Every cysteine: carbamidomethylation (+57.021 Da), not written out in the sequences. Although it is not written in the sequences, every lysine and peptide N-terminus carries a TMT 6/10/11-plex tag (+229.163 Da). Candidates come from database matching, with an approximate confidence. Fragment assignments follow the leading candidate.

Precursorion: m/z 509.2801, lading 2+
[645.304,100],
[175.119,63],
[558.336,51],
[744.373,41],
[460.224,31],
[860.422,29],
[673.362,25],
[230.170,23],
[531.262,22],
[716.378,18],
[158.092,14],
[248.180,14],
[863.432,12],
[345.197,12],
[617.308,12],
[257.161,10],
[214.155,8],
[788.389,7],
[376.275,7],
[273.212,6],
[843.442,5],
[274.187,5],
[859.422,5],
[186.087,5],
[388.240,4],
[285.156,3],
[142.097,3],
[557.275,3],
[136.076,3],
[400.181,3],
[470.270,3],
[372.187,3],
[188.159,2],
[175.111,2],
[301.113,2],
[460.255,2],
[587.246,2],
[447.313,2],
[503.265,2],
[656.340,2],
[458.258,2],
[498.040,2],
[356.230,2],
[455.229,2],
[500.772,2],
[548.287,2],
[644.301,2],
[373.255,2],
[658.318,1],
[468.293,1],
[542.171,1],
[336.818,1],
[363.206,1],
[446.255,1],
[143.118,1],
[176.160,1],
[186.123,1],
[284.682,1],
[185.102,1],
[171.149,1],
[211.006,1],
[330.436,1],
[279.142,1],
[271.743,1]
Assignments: 175.119: y1, 274.187: y2, 373.255: y3, 558.336: y5, 673.362: y6, 345.197: b1, 460.224: b2, 531.262: b3, 645.304: b4, 744.373: b5, 843.442: b6, 158.092: y1-NH3, 257.161: y2-NH3, 356.230: y3-NH3, 470.270: y4-NH3, 656.340: y6-NH3, 503.265: a3, 617.308: a4, 716.378: a5, 500.772: p-NH3²⁺, 186.087: AN internal, 285.156: ANV internal, 301.113: DAN internal, 400.181: DANV internal, 230.170: intact tag
Candidate peptides:
1. DDANVVR (very strong)
Modifications: only the fixed ones
Theoretical neutral mass: 1016.5454 Da
Backbone bonds with an ion: 6 of 6
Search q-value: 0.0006
Protein match: Collagen alpha-1(I) chain (COL1A1, P02452)
Observed mass: 1016.546 Da
Termini: one end was not made by the enzyme
Order taken from the database: none

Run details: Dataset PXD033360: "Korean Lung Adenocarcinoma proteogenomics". Derived from Homo sapiens. The sample: material: lung tissue; clinical group: never-smoker lung adenocarcinoma without EGFR or ALK alteration; extract: tryptic peptides, high-pH reversed-phase fraction, global proteome; fraction: 2. Enzyme used for proteolysis: trypsin. Mass spectrometer Q Exactive, fragmentation HCD.